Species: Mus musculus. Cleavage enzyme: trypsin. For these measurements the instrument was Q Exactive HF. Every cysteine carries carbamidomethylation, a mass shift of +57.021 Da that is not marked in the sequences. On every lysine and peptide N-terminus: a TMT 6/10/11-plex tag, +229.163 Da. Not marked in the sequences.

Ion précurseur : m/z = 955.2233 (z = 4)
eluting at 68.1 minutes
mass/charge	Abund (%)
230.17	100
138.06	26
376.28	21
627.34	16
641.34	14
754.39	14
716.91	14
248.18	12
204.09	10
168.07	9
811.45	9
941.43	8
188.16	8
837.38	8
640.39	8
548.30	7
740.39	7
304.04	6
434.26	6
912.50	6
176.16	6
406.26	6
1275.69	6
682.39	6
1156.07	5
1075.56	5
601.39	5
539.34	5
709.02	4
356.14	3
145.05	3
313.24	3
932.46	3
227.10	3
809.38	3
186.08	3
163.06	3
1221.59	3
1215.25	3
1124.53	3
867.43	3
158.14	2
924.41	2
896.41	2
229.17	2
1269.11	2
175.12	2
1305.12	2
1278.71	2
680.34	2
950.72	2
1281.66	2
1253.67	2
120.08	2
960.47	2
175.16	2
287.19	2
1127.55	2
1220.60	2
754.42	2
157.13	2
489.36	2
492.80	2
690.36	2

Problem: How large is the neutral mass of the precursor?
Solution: 3816.864 Da, calculated as (m/z − 1.00728) × 4.

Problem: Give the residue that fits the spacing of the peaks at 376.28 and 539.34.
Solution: It works out to 163.06, which fits tyrosine (Y) (residue mass 163.06).

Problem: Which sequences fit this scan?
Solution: GFNCESKPEPEETCFDKYTGNTYK (confidence 0.99)

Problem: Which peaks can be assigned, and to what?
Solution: 120.08 -> F immonium | 230.17 -> tag ion | 287.19 -> b1 | 356.14 -> internal-EPE | 376.28 -> y1 | 406.26 -> a2 | 434.26 -> b2 | 539.34 -> y2 | 548.30 -> b3 | 640.39 -> y3 | 641.34 -> b7++ | 716.91 -> y8++ | 754.39 -> b9++ | 809.38 -> a5 | 811.45 -> y5 | 837.38 -> b5 | 867.43 -> b11++ | 896.41 -> a6 | 912.50 -> y6 | 924.41 -> b6 | 950.72 -> precursor-H2O++++ | 1075.56 -> y7 | 1156.07 -> y15++ | 1220.60 -> y16++ | 1253.67 -> a7 | 1269.11 -> y17++ | 1281.66 -> b7

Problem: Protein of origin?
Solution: Fibronectin (Fn1, P11276), residues 85 to 108.

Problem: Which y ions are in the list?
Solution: y1, y2, y3, y5, y6, y7, y8, y15, y16 and y17.